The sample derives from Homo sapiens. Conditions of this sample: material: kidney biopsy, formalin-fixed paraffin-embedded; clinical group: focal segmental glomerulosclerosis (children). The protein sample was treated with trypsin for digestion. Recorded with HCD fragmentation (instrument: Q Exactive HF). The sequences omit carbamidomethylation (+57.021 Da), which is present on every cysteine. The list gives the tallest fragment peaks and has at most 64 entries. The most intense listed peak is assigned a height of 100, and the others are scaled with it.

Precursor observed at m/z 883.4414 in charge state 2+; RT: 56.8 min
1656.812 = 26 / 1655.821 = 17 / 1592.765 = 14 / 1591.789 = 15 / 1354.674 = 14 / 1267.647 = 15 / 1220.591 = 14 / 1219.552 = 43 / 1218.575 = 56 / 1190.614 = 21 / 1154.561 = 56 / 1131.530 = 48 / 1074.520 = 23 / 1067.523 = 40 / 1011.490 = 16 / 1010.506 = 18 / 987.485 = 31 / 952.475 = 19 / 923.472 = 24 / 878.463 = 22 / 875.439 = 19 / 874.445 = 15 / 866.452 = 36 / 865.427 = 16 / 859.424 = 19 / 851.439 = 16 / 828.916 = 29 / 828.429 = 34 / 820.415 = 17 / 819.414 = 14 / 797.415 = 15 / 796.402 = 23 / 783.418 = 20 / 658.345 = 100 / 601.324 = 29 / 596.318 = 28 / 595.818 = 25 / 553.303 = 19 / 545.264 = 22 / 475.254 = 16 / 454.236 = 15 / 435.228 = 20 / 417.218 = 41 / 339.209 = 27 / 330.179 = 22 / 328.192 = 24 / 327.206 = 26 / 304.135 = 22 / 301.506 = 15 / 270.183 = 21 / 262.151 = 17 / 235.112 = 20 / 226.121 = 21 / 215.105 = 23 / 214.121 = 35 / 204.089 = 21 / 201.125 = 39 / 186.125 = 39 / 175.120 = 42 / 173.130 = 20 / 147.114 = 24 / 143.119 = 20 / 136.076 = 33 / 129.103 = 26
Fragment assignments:
m/z 136.076: imm Y
m/z 173.130: a2
m/z 175.120: y1
m/z 201.125: b2
m/z 330.179: b3-H2O
m/z 417.218: b4-H2O
m/z 435.228: b4
m/z 851.439: parent-CH4SO 2+
m/z 859.424: y6
m/z 874.445: parent-H2O 2+
m/z 987.485: y8
m/z 1074.520: y9
m/z 1131.530: y10
m/z 1218.575: y11
m/z 1591.789: b15
Leading candidate: ISFSLSGSGANYFM[Oxidation]IR (99%)
Modified residues: oxidation on M14; Elemental formula: C79H120N20O24S; Precursor mass error: +10.0 ppm; Share of listed intensity explained: 27%; Source protein: Cadherin-related family member 2 (CDHR2, Q9BYE9); Location: 730-745; Order taken from the database: I1-S2, F3-S4, G9-A10, N11-I15